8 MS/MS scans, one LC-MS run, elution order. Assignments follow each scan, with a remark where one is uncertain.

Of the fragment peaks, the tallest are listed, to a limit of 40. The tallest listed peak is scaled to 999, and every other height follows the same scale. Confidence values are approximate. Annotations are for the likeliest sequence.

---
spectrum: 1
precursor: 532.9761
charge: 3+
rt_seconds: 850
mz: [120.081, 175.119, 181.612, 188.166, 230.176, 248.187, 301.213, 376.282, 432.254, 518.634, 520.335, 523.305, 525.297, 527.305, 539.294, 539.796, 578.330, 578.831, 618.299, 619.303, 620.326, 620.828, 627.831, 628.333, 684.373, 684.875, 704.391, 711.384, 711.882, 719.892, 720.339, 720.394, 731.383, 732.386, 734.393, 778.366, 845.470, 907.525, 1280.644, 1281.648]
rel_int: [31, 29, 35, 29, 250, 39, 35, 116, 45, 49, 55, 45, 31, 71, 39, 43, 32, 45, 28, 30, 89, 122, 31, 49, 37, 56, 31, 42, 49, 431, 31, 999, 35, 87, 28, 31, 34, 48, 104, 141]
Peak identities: none
Assignment: no confident match

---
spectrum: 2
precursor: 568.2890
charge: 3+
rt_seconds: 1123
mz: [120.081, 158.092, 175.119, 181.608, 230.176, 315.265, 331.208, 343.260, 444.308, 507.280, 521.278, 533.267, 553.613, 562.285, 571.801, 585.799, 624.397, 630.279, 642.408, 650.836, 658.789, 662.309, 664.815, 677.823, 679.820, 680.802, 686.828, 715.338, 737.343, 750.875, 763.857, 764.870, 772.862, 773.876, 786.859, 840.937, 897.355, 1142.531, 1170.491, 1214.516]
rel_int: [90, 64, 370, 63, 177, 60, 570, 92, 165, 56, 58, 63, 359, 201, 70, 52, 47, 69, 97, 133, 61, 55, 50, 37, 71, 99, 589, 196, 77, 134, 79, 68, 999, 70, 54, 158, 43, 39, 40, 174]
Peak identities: immonium F = 120.081; y1-NH3 = 158.092; y1 = 175.119; y3 = 331.208; y5 = 533.267; precursor-H2O³⁺ = 562.285; b4-H2O = 624.397; y11²⁺ = 630.279; b4 = 642.408; y6 = 662.309; y12²⁺ = 680.802; y8-NH3 = 897.355
Assignment: (+229.16)-ITPTFTEESDGVR with a sodium ion in place of a proton (+21.982 Da); the site is not settled (confidence 90%)

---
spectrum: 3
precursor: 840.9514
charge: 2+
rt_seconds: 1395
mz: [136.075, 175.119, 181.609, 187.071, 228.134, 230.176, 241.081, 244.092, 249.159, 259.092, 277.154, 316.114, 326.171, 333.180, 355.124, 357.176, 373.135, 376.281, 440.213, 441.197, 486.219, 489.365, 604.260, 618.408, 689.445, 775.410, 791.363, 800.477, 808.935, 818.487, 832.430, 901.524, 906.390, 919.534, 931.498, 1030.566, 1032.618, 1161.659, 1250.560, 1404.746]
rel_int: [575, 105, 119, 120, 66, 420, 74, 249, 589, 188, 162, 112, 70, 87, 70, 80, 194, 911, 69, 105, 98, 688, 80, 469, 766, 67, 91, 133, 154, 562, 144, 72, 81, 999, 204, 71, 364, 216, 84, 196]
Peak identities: immonium Y = 136.075; internal-GE = 187.071; internal-LGG = 228.134; internal-EE-H2O = 241.081; internal-GGE = 244.092; a2 = 249.159; internal-EE = 259.092; b2 = 277.154; internal-GEE = 316.114; internal-LGGE = 357.176; internal-GGEE = 373.135; y1 = 376.281; y2 = 489.365; y3 = 618.408; y4 = 689.445; y5-H2O = 800.477; y5 = 818.487; precursor-NH3²⁺ = 832.430; y6-H2O = 901.524; y6 = 919.534; y7 = 1032.618; y8 = 1161.659; y11 = 1404.746
Assignment: YLGGEELTEAEIK(+229.16) (confidence 99%)

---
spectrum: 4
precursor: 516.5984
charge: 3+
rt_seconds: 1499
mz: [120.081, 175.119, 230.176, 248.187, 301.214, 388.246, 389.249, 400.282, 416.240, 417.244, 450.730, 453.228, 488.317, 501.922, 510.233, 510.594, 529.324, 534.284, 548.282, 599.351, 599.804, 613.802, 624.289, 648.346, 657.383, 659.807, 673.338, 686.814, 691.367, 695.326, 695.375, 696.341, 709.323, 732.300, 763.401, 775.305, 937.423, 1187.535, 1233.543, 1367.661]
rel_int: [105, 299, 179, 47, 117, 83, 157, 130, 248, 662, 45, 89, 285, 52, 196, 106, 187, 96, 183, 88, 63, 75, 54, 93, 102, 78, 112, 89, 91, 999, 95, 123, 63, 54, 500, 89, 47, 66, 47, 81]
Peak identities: immonium F = 120.081; y1 = 175.119; y3 = 453.228; y8²⁺ = 510.233; precursor-H2O³⁺ = 510.594; y10²⁺ = 624.289; b4 = 657.383; y6-NH3 = 775.305
Assignment: (+229.16)-AVEQVSTEMFR with a sodium ion in place of a proton (+21.982 Da) (unlocalised) (confidence 90%)

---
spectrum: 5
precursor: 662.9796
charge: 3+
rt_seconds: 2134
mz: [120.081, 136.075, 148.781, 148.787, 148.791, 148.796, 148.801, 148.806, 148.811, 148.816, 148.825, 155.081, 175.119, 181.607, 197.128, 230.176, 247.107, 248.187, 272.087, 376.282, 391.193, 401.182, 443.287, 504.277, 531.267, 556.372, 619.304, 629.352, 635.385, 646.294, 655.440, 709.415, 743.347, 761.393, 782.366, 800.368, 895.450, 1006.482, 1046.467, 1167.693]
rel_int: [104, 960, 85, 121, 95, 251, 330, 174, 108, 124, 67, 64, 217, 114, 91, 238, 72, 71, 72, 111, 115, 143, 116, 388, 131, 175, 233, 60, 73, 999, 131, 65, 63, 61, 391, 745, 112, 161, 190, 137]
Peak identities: immonium Y = 136.075; internal-PG = 155.081; y1 = 175.119; y3 = 391.193; y4 = 504.277; y5 = 619.304; b4 = 646.294; b5 = 743.347; y6 = 782.366; b6 = 800.368; y7 = 895.450; y8-H2O = 1006.482
Assignment: (+229.16)-DGEDPGYT(+27.99)LYDLSER (confidence 90%)

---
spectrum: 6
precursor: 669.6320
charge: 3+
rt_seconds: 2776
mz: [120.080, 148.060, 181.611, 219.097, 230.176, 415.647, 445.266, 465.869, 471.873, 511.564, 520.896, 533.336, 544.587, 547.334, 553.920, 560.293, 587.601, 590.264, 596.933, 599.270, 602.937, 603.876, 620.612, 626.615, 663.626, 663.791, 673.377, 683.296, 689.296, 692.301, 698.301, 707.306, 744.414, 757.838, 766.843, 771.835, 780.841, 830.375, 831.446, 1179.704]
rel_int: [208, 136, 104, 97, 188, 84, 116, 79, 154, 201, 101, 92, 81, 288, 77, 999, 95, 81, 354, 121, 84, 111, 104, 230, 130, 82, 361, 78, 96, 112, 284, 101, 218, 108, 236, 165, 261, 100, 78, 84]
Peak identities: immonium F = 120.080; y1 = 148.060; y2 = 219.097; b2 = 445.266; b3 = 560.293; precursor-H2O³⁺ = 663.626; b4 = 673.377; b5 = 744.414; b6 = 831.446
Assignment: (+229.16)-SQDLASQAEESFVEAE and a calcium ion in place of two protons (+37.947 Da), position not fixed by the fragments (confidence 40%)

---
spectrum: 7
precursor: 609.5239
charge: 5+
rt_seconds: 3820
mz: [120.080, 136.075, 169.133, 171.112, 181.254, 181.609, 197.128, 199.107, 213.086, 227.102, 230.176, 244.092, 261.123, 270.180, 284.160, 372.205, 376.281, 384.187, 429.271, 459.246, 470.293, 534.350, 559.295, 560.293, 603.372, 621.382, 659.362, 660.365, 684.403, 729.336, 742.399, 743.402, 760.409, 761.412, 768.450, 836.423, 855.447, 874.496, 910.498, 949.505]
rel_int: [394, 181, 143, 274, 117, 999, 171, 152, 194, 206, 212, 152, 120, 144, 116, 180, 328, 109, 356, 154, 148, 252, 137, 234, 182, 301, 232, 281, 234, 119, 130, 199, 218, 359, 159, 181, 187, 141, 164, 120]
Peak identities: b2 = 429.271; y6 = 684.403; b6 = 855.447; y8 = 910.498
Assignment: (+229.16)-AQPEAEVVAQPEPVVEETPEPVAIER as its M+1 isotope (confidence 30%) / (+229.16)-AQPEAEVVAQ(+0.98)PEPVVEETPEPVAIER (confidence 15%)
A deamidated peptide is hard to tell from a heavier isotope of the unmodified one.

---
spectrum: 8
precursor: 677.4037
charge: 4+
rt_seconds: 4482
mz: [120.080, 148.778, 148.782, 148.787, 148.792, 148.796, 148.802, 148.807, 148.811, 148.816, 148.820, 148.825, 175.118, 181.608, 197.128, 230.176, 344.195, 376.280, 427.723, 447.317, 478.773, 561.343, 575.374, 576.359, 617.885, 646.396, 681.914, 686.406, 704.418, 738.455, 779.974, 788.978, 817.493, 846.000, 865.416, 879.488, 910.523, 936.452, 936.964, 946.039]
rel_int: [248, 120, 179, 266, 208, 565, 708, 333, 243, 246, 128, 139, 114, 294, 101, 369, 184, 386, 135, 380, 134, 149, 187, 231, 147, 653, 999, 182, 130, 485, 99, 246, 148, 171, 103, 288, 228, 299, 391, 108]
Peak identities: y1 = 376.280; y2 = 447.317; b6²⁺ = 561.343; y3 = 575.374; b7²⁺ = 617.885; b8²⁺ = 646.396; b9²⁺ = 681.914; y4-NH3 = 686.406; b10²⁺ = 738.455; b11-H2O²⁺ = 779.974; b11²⁺ = 788.978; b12²⁺ = 817.493; b13²⁺ = 846.000; b14²⁺ = 910.523; b15²⁺ = 946.039
Assignment: (+229.16)-K(+229.16)GYINSLGALTGGQ(+0.98)ALQQAK(+229.16) (confidence 65%) / (+229.16)-K(+229.16)GYINSLGALTGGQALQ(+0.98)QAK(+229.16) (confidence 20%) / (+229.16)-K(+229.16)GYINSLGALTGGQALQQ(+0.98)AK(+229.16) (confidence 15%)
The site of the modification is ambiguous.

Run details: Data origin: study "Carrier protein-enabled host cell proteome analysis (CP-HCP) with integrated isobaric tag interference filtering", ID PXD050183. Sample organism: Escherichia coli. The sample: strain: DH5-alpha; material: cell lysate digest; medium: LB broth. Proteins were cut into peptides with trypsin. Peptides were fragmented with HCD and the spectra were recorded on Orbitrap Fusion.